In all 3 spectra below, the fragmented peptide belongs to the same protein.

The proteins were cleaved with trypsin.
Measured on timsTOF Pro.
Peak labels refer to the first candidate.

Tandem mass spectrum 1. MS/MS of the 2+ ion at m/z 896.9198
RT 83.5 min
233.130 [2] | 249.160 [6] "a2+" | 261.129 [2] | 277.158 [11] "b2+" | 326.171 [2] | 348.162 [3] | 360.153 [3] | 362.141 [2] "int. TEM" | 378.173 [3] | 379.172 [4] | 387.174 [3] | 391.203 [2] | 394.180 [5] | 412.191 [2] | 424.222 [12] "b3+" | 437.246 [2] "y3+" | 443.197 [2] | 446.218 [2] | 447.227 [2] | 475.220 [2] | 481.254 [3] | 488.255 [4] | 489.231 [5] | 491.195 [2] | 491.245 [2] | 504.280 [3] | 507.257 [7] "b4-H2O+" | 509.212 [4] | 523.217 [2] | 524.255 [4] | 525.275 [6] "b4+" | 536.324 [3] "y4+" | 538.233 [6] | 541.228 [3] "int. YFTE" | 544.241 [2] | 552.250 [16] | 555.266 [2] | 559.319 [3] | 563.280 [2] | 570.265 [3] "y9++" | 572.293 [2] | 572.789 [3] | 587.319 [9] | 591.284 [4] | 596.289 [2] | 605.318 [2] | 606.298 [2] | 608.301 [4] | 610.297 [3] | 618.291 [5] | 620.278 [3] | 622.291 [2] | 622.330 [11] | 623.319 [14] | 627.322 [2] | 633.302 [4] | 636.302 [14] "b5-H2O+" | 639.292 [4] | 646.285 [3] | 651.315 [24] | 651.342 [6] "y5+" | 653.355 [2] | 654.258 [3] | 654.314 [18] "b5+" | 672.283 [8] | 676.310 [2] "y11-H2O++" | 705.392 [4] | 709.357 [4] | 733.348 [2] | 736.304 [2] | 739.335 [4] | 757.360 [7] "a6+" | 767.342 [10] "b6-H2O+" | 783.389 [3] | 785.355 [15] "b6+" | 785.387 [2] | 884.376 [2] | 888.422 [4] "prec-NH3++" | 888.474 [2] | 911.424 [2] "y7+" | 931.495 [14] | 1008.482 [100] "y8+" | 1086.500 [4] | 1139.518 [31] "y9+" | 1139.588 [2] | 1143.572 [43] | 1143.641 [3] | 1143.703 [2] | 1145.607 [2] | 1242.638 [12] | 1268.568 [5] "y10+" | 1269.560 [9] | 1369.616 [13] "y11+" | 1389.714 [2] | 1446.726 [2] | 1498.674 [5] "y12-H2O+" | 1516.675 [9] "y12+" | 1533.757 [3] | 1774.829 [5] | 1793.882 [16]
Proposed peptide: LYFTEMPEMDVYVR, 99%
Probable co-eluting peptide: M[+15.9949]LSGFVPDPESLNMLK (2+), giving b2+ = 261.129; b5+ = 552.250; b6+ = 651.315; y6+ = 705.392; y8+ = 931.495; y10+ = 1143.572; y11+ = 1242.638; y12+ = 1389.714; y13+ = 1446.726; y14+ = 1533.757

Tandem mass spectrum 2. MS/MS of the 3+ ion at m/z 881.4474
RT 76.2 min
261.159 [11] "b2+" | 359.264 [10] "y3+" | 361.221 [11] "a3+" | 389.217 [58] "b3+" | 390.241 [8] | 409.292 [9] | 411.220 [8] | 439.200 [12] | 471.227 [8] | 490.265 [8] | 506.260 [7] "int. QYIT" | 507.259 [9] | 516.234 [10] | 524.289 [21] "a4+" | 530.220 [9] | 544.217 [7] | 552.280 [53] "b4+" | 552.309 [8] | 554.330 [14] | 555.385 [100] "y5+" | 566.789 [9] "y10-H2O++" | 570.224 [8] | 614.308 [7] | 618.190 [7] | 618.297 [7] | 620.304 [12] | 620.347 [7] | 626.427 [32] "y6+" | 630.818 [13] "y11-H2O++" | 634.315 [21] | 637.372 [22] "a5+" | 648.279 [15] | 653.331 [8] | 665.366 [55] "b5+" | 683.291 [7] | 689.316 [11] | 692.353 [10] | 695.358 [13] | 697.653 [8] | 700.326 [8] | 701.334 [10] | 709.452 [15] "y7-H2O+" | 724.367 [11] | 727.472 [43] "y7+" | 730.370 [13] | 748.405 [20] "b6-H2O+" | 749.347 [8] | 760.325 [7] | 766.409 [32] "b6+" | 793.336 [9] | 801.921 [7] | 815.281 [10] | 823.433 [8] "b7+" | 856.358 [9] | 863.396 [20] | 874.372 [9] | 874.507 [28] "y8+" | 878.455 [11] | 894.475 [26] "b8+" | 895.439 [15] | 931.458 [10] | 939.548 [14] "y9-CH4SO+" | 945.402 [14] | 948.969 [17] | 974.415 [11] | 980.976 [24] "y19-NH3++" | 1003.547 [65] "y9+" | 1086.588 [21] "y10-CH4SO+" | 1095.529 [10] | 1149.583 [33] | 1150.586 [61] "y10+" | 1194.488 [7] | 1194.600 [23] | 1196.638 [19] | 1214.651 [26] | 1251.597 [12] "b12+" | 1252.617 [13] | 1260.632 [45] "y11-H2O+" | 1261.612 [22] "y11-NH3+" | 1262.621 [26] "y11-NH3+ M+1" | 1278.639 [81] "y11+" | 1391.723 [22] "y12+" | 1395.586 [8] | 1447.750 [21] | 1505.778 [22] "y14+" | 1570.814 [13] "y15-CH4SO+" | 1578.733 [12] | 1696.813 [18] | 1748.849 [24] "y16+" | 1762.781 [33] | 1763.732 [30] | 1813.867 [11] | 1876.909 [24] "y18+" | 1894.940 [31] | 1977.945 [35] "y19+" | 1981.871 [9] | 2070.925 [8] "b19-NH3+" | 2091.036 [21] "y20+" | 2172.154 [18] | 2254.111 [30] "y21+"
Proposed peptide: LFQYITGANEGGIQM[+15.9949]EM[+15.9949]TAPVLVK, 99%

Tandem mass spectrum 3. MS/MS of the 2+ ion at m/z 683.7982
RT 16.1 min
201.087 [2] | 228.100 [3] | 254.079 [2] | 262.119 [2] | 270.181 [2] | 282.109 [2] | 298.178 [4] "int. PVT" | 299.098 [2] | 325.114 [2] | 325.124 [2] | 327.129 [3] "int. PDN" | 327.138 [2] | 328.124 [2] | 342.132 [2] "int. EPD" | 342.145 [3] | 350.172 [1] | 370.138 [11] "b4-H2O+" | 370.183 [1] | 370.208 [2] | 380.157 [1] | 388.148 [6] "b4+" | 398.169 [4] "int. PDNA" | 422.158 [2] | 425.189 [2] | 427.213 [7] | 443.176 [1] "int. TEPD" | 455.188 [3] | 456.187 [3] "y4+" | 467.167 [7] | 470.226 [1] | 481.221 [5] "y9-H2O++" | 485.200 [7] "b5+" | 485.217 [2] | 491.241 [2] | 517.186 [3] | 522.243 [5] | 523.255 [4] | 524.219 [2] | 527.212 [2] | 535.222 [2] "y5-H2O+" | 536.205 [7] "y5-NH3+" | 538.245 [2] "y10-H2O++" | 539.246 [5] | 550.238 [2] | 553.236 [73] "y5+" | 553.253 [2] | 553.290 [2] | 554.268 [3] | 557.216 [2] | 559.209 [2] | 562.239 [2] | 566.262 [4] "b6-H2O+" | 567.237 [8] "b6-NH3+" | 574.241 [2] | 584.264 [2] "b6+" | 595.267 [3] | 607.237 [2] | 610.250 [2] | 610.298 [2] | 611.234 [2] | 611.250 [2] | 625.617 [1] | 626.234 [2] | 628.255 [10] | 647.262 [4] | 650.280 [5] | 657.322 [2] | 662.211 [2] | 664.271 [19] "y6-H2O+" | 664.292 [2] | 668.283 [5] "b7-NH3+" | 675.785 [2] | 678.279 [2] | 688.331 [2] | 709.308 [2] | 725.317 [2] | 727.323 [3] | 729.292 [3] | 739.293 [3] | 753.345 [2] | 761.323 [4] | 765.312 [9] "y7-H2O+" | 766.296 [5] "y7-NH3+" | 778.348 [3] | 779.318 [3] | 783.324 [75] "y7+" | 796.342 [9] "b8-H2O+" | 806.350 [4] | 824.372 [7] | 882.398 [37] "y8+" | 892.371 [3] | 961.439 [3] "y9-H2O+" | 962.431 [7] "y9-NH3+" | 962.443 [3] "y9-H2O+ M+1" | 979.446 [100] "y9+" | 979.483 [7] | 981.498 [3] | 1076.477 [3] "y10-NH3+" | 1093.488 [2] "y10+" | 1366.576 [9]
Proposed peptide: ADSNPVTEPDNAH, 99%

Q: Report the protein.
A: Heme-binding protein 1 (soul5l, A0A8C9WRI0, Sander lucioperca).

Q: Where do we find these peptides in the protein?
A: LFQYITGANEGGIQMEMTAPVLVK (90-113), LYFTEMPEMDVYVR (148-161), ADSNPVTEPDNAH (352-364).

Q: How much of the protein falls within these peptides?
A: Residues covered: 51; residues in the protein: 364; coverage: 14%.